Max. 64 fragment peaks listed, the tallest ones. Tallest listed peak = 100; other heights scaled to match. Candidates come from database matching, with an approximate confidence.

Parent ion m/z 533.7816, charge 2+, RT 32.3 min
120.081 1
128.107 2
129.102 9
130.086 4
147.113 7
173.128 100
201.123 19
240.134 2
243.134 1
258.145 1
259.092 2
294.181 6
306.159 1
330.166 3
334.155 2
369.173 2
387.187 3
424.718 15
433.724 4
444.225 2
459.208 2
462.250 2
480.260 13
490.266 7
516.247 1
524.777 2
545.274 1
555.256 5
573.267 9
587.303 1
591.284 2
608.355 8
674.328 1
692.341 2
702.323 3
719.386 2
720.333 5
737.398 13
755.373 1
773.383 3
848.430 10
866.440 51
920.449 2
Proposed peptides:
1. SIEEKWFK (0.99)
Modified residues: none
Precursor mass error: -0.8 ppm
Bond coverage: 7 of 7
Fragment matches:
120.081 1 imm(F)
128.107 2 ?
129.102 9 y1-H2O
130.086 4 y1-NH3
147.113 7 y1
173.128 100 a2
201.123 19 b2
240.134 2 int. EK-H2O
243.134 1 int. IE
258.145 1 int. EK
259.092 2 int. EE
294.181 6 y2
306.159 1 int. WF-CO
330.166 3 b3
334.155 2 int. WF
369.173 2 int. EEK-H2O
387.187 3 int. EEK
424.718 15 y6-H2O++
433.724 4 y6++
444.225 2 int. EKW
459.208 2 b4
462.250 2 y3-H2O
480.260 13 y3
490.266 7 y7++
516.247 1 ?
524.777 2 prec-H2O++
545.274 1 ?
555.256 5 ?
573.267 9 int. EEKW
587.303 1 b5
591.284 2 ?
608.355 8 y4
674.328 1 ?
692.341 2 ?
702.323 3 ?
719.386 2 y5-H2O
720.333 5 ?
737.398 13 y5
755.373 1 b6-H2O
773.383 3 b6
848.430 10 y6-H2O
866.440 51 y6
920.449 2 b7

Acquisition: The sample: run type: standard. These are HCD spectra. Source: synthetic peptides.